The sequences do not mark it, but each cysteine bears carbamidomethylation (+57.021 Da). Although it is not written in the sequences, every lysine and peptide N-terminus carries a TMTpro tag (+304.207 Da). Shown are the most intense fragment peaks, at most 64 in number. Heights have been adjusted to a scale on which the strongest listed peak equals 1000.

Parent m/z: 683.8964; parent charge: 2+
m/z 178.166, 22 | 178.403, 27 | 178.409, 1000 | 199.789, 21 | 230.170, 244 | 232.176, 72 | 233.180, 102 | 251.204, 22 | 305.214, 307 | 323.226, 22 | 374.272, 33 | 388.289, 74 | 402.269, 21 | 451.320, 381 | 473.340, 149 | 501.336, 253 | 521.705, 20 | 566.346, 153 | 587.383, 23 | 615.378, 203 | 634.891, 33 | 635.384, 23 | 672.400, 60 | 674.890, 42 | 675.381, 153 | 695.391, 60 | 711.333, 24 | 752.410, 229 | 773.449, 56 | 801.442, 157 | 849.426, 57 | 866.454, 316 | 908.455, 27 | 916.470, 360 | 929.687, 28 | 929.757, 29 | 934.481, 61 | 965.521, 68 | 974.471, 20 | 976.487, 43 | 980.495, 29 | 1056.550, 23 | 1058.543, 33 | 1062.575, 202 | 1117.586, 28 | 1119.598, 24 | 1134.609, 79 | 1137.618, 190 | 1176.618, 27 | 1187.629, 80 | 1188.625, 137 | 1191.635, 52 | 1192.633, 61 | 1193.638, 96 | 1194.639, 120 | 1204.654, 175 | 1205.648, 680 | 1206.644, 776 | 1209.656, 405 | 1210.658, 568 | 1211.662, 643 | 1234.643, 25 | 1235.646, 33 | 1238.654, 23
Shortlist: {"PVNGEDK": "secure"}
Modified residues: only the fixed ones
Calculated monoisotopic mass: 1365.7749 Da
Precursor mass error: +2.4 ppm
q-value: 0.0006
Protein match: Protein LSM14 homolog A (LSM14A, Q8ND56)
Location: 331-337
Stretches of unproven order: none
Fragment annotation: 305.21 (tag ion), 374.27 (a1), 402.27 (b1), 451.32 (y1), 473.34 (a2), 501.34 (b2), 566.35 (y2), 587.38 (a3), 615.38 (b3), 672.40 (b4), 674.89 (p-H2O^2), 675.38 (p-NH3^2), 695.39 (y3), 752.41 (y4), 773.45 (a5), 801.44 (b5), 849.43 (y5-NH3), 866.45 (y5), 916.47 (b6), 965.52 (y6)

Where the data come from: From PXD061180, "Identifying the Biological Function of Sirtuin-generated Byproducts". Sample from Homo sapiens. Sample conditions: strain: HCT116; material: cell lysate; extract: soluble fraction after 48-58 °C heat gradient; multiplexed treatments: water control, O-acetyl-ADP-ribose, ADP-ribose, nicotinamide, NAD, AMP (1 mM each). The protease here was trypsin. The measurements used Orbitrap Fusion Lumos as the mass spectrometer and HCD for fragmentation.